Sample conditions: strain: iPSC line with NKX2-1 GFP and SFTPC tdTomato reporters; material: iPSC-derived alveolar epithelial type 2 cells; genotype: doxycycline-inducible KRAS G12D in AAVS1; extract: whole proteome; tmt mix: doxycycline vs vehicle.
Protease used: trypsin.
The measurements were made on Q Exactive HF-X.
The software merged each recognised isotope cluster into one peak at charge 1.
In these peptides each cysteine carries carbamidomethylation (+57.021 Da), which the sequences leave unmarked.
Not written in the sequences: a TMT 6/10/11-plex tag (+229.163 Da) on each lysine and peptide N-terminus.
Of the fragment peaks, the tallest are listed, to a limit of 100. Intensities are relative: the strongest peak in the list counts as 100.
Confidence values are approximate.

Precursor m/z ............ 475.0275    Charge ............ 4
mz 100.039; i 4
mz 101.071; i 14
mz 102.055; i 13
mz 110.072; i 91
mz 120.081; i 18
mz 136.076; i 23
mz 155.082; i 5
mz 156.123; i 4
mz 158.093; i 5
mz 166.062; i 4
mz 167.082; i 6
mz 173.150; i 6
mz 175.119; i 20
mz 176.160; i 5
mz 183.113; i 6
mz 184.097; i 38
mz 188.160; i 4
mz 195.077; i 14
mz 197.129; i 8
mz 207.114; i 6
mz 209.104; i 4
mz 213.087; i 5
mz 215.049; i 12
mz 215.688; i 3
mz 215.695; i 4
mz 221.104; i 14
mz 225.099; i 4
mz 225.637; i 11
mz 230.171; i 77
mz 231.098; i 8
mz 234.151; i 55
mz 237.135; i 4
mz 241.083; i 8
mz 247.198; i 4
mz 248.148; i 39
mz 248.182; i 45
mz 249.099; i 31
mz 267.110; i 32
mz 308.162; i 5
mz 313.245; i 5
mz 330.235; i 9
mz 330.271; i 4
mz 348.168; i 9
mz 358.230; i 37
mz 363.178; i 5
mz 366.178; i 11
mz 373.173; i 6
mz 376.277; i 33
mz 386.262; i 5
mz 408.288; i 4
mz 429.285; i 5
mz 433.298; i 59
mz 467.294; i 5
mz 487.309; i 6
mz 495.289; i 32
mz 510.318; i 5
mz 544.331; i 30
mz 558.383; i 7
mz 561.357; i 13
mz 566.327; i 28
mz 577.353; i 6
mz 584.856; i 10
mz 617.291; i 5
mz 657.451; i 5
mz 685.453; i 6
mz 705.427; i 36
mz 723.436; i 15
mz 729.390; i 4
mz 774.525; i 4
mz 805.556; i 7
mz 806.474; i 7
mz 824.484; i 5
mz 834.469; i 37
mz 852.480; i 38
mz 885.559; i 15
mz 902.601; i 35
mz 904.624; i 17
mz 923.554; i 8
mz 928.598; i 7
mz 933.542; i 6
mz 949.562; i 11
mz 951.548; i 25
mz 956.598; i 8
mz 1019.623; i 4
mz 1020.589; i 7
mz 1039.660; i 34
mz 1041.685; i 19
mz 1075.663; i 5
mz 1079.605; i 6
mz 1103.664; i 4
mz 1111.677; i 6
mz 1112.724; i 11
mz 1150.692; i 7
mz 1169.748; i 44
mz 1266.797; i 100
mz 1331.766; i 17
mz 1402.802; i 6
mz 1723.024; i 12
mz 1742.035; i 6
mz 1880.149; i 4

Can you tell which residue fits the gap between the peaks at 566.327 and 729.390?
The difference is 163.063, which corresponds to tyrosine (Y), residue mass 163.063.

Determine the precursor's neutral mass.
1896.081 Da, the result of (m/z minus 1.00728) times 4.

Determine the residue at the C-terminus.
Arginine, R.

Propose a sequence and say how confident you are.
QHAYEHSLGKLR
Chance of being right: 0.99

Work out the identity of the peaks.
* 175.119 = y1
* 408.288 = y5 2+
* 902.601 = y6
* 1039.660 = y7
* 584.856 = y8 2+
* 1331.766 = y9
* 1402.802 = y10
* 358.230 = b1
* 495.289 = b2
* 248.148 = b2 2+
* 566.327 = b3
* 729.390 = b4
* 158.093 = y1-NH3
* 685.453 = y4-NH3
* 1150.692 = y8-H2O
* 330.235 = a1
* 467.294 = a2
* 101.071 = immonium Q
* 102.055 = immonium E
* 110.072 = immonium H
* 136.076 = immonium Y
* 230.171 = whole tag

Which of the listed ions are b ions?
b1, b2, b3 and b4.

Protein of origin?
Perilipin-3 (PLIN3, O60664), residues 248 to 259.

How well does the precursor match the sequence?
Error +3.9 ppm vs. calculated m/z 475.0257.